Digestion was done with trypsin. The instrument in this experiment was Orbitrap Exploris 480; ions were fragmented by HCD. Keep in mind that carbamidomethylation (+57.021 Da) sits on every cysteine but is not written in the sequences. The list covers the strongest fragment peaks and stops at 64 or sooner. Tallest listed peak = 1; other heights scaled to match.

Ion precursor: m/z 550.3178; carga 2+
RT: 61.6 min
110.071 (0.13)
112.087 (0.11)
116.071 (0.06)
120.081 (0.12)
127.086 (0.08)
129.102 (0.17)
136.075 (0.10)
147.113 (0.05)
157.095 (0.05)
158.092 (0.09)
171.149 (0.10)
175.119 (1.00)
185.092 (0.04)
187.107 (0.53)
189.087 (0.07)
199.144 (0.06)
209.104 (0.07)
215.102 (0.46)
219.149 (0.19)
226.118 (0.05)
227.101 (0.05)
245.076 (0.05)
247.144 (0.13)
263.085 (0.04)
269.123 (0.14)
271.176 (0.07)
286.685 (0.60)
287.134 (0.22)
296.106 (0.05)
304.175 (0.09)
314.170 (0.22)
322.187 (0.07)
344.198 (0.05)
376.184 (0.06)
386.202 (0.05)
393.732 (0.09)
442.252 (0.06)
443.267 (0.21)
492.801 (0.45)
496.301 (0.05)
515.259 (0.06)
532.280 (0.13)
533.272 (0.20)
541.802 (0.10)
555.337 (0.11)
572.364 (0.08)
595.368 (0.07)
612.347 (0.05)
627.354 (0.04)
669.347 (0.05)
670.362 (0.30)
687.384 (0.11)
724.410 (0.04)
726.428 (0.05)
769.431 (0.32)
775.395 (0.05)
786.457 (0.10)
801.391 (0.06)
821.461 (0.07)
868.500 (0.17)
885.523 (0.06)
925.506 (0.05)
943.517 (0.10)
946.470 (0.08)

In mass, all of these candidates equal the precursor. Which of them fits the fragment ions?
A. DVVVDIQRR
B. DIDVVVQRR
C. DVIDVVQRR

DVVVDIQRR, candidate A.

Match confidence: fairly confident
Labelled peaks: 175.119 = y1 +R, 572.364 = y4 +IQR, 286.685 = y4 2+, 687.384 = y5 +D, 344.198 = y5 2+, 786.457 = y6 +V, 393.732 = y6 2+, 885.523 = y7 +V, 443.267 = y7 2+, 492.801 = y8 2+ +V, 215.102 = b2 +DV, 314.170 = b3 +V, 925.506 = b8, 158.092 = y1-NH3, 442.252 = y3-NH3, 555.337 = y4-NH3, 670.362 = y5-NH3, 769.431 = y6-NH3, 868.500 = y7-NH3, 187.107 = a2, 541.802 = prec-NH3 2+, 171.149 = int VV-CO, 199.144 = int VV, 112.087 = immonium R-NH3
Further peaks fit a co-eluting peptide: DTGKTPVEPEVAIHR, charge 3, m/z 550.29; its peaks: 496.301 = y4, 595.368 = y5, 724.410 = y6, 821.461 = y7